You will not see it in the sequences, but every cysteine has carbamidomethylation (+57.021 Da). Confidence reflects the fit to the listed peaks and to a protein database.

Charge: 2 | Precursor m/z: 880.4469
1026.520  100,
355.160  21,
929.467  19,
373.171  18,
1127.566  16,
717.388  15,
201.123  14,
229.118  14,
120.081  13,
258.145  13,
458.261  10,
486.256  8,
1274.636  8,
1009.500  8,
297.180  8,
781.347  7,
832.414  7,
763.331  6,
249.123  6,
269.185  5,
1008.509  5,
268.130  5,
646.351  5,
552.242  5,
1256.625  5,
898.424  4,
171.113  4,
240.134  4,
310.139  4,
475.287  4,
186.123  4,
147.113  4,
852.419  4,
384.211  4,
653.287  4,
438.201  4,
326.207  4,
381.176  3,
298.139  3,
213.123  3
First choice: DLSGLFTPPDAGNTQVK
Certainty: 0.99
Modified residues: none
Elemental formula: C77H122N20O27
Calculated mass: 1758.8788 Da
Mass error: +0.2 ppm
Matched intensity: 85%
Bonds covered: 11 of 16
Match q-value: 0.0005
Observed mass: 1758.879 Da
Labelled peaks:
- y10+, 1026.520
- b4-H2O+, 355.160
- y9+, 929.467
- b4+, 373.171
- y11+, 1127.566
- y7+, 717.388
- a2+, 201.123
- b2+, 229.118
- imm F, 120.081
- internal-LSG, 258.145
- y4-NH3+, 458.261
- b5+, 486.256
- y12+, 1274.636
- y10-NH3+, 1009.500
- y8+, 832.414
- internal-FT, 249.123
- y10-H2O+, 1008.509
- y6+, 646.351
- internal-PPDAGN, 552.242
- y12-H2O+, 1256.625
- internal-GL, 171.113
- internal-LSG-H2O, 240.134
- internal-PPD, 310.139
- y4+, 475.287
- y1+, 147.113
- internal-PPDAG, 438.201
- internal-PPDA, 381.176
- b3-H2O+, 298.139

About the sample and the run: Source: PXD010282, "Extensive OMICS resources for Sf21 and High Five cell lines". The study covers Spodoptera frugiperda and Trichoplusia ni. Conditions of this sample: strain: Sf21; material: cells; extract: tryptic peptides, high pH reversed-phase prefractionated; method: MaxQuant Andromeda peak list, HCD FTMS. The sample was digested using trypsin. Fragment m/z values are singly charged equivalents where a charge could be assigned, and as recorded otherwise.